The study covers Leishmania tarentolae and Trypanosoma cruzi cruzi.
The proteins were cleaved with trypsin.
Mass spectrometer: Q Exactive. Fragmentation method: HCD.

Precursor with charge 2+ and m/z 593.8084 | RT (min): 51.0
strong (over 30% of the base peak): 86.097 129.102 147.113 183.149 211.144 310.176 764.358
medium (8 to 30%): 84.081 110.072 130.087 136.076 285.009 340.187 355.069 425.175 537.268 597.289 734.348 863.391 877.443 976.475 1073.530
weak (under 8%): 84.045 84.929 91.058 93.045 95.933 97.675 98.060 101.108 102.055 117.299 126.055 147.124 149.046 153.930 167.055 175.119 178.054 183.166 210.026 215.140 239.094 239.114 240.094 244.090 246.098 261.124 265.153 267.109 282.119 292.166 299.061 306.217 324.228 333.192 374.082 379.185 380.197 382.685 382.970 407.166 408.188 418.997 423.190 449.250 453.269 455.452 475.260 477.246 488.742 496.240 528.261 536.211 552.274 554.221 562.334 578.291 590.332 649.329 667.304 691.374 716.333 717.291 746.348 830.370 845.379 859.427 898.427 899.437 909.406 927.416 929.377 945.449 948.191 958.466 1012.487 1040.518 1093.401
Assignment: IPLEHTADYK
Confidence: very strong
Modified residues: none
Error: -0.6 ppm
Explained intensity: 75%
Cleavages seen: 8 of 9
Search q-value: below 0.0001
Protein: Kinteoplast poly(A) polymerase complex 1 subunit (LtaPh_3228700, A0A640KPE5)
Protein positions: 447-456
Fragment assignments:
  147.113 y1
  310.176 y2
  496.240 y4
  597.289 y5
  734.348 y6
  863.391 y7
  976.475 y8
  488.742 y8++
  1073.530 y9
  537.268 y9++
  211.144 b2
  324.228 b3
  453.269 b4
  590.332 b5
  691.374 b6
  877.443 b8
  129.102 y1-H2O
  130.087 y1-NH3
  292.166 y2-H2O
  716.333 y6-H2O
  845.379 y7-H2O
  423.190 y7-H2O++
  958.466 y8-H2O
  528.261 y9-H2O++
  306.217 b3-H2O
  859.427 b8-H2O
  183.149 a2
  562.334 a5
  239.114 internal HT
  267.109 internal EH
  340.187 internal PLE
  477.246 internal PLEH
  578.291 internal PLEHT
  649.329 internal PLEHTA
  84.045 E-H2O immonium
  84.081 K-NH3 immonium
  86.097 L/I immonium
  101.108 K immonium
  102.055 E immonium
  110.072 H immonium
  136.076 Y immonium